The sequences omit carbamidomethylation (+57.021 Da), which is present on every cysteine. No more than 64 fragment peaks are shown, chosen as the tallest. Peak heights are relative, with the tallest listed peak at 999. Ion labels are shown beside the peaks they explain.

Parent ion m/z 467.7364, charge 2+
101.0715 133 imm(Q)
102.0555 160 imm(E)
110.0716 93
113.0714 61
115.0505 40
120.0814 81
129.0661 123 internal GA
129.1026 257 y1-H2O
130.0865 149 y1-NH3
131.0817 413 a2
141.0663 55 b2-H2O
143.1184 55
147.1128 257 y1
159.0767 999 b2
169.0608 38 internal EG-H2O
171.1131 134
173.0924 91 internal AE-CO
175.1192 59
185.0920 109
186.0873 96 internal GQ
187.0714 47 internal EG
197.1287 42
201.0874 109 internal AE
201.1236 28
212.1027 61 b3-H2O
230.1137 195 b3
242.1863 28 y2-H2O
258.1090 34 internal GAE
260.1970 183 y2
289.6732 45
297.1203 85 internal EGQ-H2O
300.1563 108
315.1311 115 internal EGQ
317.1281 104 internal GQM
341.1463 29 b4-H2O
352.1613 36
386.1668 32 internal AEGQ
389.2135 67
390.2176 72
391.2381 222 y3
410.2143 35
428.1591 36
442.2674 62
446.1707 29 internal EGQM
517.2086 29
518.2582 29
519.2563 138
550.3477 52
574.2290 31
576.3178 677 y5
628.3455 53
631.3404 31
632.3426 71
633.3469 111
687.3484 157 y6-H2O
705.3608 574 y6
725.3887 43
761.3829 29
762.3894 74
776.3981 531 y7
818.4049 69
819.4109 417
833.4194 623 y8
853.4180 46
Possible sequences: {"TGAEGQMLK": "99%"}
Modified residues: none
Monoisotopic mass: 933.4590 Da
Mass error: -0.8 ppm
Share of listed intensity explained: 73%
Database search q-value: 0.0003
Neutral mass: 933.458 Da
Order taken from the database: G5-Q6

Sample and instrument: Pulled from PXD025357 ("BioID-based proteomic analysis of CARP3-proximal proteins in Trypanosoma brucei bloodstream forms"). The sample analysed here came from Trypanosoma brucei. Sample details: material: cells; time: bloodstream form. The digesting enzyme was trypsin. Measured on Q Exactive. These are deconvoluted peaks, so an ion of higher charge, the precursor included, can appear at its 1+ m/z.